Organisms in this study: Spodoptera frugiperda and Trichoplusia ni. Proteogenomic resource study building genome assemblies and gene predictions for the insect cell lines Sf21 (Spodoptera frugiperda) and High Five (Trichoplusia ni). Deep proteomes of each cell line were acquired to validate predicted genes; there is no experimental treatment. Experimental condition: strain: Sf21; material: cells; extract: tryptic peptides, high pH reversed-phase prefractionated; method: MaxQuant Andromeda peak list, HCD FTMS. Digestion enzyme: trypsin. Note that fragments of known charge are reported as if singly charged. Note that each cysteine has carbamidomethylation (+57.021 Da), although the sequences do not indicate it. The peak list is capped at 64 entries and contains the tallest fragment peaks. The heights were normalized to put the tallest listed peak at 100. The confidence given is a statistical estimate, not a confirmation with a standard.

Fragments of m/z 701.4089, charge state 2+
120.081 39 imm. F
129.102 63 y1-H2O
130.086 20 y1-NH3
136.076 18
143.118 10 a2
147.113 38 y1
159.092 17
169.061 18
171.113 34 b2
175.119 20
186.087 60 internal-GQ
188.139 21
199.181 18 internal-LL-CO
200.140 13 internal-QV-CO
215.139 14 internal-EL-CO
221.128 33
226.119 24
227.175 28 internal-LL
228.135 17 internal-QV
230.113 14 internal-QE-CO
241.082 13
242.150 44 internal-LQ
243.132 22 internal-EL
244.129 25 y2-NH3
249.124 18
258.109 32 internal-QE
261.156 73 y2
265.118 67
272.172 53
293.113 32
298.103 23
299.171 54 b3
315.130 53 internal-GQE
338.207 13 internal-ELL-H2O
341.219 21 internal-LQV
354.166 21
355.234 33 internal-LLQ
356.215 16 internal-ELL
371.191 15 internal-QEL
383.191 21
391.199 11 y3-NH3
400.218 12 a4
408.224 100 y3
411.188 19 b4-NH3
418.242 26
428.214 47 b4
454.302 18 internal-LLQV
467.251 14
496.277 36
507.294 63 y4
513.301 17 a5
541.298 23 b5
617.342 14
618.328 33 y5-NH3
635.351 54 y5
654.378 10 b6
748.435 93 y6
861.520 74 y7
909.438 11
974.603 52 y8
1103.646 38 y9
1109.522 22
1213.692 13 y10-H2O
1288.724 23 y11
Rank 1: IGQELLLQVFNK (near certain)
PTMs: none; Calculated monoisotopic mass: 1400.8028 Da; Mass error: +0.4 ppm; Residues whose order the peaks leave open: none